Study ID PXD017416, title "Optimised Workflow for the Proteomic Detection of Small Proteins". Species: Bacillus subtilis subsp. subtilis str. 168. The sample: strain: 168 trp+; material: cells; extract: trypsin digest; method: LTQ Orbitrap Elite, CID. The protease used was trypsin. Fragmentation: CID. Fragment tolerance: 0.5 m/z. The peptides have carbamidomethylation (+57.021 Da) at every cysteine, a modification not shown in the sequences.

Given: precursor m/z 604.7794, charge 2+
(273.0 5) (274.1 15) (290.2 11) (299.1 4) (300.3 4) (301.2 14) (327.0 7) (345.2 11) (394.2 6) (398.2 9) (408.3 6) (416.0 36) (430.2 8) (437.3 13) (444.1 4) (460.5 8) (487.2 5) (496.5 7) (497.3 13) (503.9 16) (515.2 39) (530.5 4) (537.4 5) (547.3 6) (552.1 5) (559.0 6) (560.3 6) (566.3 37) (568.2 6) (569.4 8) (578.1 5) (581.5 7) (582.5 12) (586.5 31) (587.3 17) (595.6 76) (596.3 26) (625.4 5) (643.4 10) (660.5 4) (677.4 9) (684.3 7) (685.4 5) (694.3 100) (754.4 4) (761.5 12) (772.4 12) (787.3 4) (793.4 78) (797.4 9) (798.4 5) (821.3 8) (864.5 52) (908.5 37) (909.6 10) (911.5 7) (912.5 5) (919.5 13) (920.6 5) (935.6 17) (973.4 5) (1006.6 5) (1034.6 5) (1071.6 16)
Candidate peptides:
1. SDAAAVQEFDR, confident
Mods: none
Calculated mass: 1207.5469 Da
Mass error: -2.2 ppm
Backbone bonds with an ion: 9 of 10
Protein match: Small ribosomal subunit protein bS6 (rpsF, P21468)
Protein positions: 67-77
Identified fragments: y5 694.3 | y6 793.4 | precursor-H2O 2+ 595.6 | y7 864.5 | b6 515.2 | y4 566.3 | y8 935.6 | y9 2+ 503.9 | b3 274.1 | b6-H2O 497.3 | b9 919.5 | y3 437.3 | b8 772.4 | b4 345.2 | y2 290.2 | b7 643.4 | b5-H2O 398.2 | b7-H2O 625.4 | y9 1006.6 | b9 isotope 920.6 | b10 1034.6 | b8-H2O 754.4